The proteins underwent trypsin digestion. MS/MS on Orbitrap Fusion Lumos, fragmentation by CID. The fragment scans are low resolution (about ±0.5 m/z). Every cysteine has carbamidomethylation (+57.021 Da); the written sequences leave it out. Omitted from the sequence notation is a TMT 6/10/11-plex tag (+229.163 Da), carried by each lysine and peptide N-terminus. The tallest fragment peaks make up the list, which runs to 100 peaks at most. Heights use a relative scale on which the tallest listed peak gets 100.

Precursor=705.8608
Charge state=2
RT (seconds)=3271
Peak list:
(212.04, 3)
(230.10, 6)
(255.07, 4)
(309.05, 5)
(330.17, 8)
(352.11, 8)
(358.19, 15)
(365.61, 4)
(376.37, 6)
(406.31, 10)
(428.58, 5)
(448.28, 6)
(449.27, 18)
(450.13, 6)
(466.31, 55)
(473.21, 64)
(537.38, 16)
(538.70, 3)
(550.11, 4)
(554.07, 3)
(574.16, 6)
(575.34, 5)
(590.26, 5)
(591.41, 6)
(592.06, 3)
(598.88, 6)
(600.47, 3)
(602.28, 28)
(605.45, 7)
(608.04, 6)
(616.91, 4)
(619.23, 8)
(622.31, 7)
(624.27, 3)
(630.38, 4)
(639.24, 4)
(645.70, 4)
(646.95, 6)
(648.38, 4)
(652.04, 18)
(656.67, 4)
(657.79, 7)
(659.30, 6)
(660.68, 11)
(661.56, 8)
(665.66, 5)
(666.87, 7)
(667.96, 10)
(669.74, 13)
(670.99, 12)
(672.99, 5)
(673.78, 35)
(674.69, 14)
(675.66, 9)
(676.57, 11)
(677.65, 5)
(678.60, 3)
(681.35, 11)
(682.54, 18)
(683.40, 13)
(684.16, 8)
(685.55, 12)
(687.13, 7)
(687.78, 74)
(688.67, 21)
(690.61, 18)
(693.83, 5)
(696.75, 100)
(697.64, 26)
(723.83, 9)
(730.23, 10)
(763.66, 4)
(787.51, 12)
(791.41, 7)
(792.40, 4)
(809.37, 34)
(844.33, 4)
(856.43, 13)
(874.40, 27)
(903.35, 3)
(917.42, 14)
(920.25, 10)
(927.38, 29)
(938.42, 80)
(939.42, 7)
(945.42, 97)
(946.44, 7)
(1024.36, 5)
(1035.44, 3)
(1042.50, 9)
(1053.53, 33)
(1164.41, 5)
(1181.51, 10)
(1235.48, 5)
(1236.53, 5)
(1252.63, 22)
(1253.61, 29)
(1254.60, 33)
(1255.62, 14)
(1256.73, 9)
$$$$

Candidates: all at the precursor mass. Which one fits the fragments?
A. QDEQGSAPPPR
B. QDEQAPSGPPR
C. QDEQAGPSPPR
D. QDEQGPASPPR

QDEQGSAPPPR, labeled A. Looking at matched b and y ions, we get 16 for A, 10 for B, 10 for C and 12 for D.

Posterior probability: 99%
Fragment assignments: 466.31: y4 | 537.38: y5 | 624.27: y6 | 681.35: y7 | 809.37: y8 | 938.42: y9 | 1053.53: y10 | 358.19: b1 | 473.21: b2 | 602.28: b3 | 730.23: b4 | 787.51: b5 | 874.40: b6 | 945.42: b7 | 1042.50: b8 | 1236.53: b10 | 255.07: y2-NH3 | 352.11: y3-NH3 | 448.28: y4-H2O | 449.27: y4-NH3 | 791.41: y8-H2O | 1035.44: y10-H2O | 856.43: b6-H2O | 927.38: b7-H2O | 330.17: a1 | 917.42: a7 | 696.75: precursor-H2O^2 | 450.13: y4-NH3+i | 939.42: y9+i | 946.44: b7+i